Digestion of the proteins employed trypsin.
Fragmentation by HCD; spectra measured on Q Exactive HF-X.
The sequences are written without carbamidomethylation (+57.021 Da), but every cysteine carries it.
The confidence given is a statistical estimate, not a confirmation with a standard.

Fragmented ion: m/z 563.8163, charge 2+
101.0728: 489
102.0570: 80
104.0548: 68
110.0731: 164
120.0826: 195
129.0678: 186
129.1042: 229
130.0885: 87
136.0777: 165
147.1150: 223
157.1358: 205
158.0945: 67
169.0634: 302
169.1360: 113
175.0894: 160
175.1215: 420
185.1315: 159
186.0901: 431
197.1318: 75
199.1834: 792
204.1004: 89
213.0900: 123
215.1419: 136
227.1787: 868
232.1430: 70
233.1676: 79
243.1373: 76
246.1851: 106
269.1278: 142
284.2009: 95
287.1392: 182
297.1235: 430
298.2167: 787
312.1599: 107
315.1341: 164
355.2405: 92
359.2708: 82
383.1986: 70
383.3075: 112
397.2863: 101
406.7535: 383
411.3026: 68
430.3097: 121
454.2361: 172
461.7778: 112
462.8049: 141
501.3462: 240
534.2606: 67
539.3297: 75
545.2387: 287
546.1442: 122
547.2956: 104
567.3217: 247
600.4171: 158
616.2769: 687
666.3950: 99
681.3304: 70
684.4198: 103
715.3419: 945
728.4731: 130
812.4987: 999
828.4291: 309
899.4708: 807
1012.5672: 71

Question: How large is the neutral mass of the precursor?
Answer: Result 1125.618 Da; calc: (m/z − 1.00728) × 2.

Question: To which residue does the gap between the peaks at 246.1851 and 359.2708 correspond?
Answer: gap=113.0857; residue=leucine or isoleucine (L/I); residue mass=113.0841

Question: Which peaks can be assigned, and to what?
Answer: 101.0728 is immonium Q | 102.0570 is a1 | 129.1042 is y1-H2O | 130.0885 is y1-NH3 | 147.1150 is y1 | 169.0634 is b2-H2O | 246.1851 is y2 | 284.2009 is int. ALV | 287.1392 is a3 | 297.1235 is b3-H2O | 312.1599 is int. PDV | 315.1341 is b3 | 355.2405 is int. VAAL | 359.2708 is y3 | 383.1986 is int. PDVA | 406.7535 is y8 2+ | 430.3097 is y4 | 454.2361 is int. PDVAA | 461.7778 is y9-H2O 2+ | 501.3462 is y5 | 567.3217 is int. PDVAAL | 600.4171 is y6 | 812.4987 is y8

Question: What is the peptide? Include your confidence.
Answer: EGQPDVAALVK (prob. 99%)

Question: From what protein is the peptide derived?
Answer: 16S rRNA (cytosine(967)-C(5))-methyltransferase (rsmB, A0A2X0PZ53, Brochothrix thermosphacta), residues 130 to 140; the same sequence is also encoded elsewhere (other genes: 1).